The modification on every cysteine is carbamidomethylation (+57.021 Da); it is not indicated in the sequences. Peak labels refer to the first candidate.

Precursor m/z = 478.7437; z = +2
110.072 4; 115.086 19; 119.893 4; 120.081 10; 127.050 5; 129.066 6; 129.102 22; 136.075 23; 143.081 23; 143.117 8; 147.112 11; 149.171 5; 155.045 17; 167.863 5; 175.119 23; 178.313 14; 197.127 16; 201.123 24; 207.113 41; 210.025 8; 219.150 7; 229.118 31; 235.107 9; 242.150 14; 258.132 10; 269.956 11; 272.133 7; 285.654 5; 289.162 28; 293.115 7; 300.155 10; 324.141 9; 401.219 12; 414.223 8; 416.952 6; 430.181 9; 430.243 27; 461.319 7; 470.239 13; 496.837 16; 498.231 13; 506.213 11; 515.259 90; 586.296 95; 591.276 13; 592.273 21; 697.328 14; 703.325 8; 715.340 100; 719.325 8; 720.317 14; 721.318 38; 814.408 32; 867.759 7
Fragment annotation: {"175.119": "y1 +R", "289.162": "y2 +N", "515.259": "y4 +PE", "258.132": "y4 2+", "586.296": "y5 +A", "715.340": "y6 +E", "814.408": "y7 +V", "143.081": "b2 +AA", "242.150": "b3 +V", "272.133": "y2-NH3", "498.231": "y4-NH3", "697.328": "y6-H2O", "115.086": "a2", "201.123": "internal VE-CO", "229.118": "internal VE", "300.155": "internal AVE"}
Candidate: AAVEAPENR
Probability: 99%
Modified residues: none
Monoisotopic mass: 955.4723 Da
Explained intensity: 53%
Bond coverage: 6 of 8
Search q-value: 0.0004
Residues the ladder does not order: P6-E7

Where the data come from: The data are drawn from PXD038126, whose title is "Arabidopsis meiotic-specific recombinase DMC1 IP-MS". The material is from Arabidopsis thaliana. Anti-FLAG immunoprecipitation; reduction with DTT, acrylamide alkylation, FASP trypsin digestion; nanoLC (EASY-nLC 1200, C18) coupled to Orbitrap Fusion Lumos, HCD data-dependent MS/MS; Proteome Discoverer/Mascot search with lysine ubiquitination. Experimental condition: treatment: anti-FLAG immunoprecipitation. enzyme=trypsin. Run on Orbitrap Fusion Lumos, fragmented with HCD.